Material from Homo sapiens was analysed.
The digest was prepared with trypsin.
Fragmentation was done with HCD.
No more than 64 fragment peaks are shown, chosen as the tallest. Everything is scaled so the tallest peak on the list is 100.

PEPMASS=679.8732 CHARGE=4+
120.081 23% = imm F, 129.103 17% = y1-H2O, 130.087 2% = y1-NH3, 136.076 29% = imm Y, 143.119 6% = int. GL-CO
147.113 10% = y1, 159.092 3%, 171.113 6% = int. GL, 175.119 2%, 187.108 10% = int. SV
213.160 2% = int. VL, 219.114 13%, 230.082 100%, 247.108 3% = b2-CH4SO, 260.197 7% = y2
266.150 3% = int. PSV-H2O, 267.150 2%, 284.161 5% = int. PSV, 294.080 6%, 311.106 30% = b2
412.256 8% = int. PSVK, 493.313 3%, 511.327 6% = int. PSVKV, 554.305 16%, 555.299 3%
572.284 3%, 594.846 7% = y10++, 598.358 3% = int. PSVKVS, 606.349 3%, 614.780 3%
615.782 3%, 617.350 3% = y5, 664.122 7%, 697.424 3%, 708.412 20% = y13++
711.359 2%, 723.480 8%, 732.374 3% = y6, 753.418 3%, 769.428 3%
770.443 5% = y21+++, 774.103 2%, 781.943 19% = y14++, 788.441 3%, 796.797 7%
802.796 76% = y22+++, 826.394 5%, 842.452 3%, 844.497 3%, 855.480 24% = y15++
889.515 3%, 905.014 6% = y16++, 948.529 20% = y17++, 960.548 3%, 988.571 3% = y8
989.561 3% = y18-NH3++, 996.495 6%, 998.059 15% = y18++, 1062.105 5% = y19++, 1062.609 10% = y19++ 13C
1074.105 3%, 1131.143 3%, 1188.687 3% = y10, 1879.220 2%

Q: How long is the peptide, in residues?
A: Number of residues: 24.

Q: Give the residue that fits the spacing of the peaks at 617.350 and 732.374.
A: The distance between the peaks is 115.024, which fits the residue mass of aspartate (D), 115.027.

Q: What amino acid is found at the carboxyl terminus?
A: Lysine, K.

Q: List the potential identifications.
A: YM[Oxidation]PSVKVSVFFGGLSIKKDEEVLK
Conf.: high, 99%
Lower-ranked matches: nothing close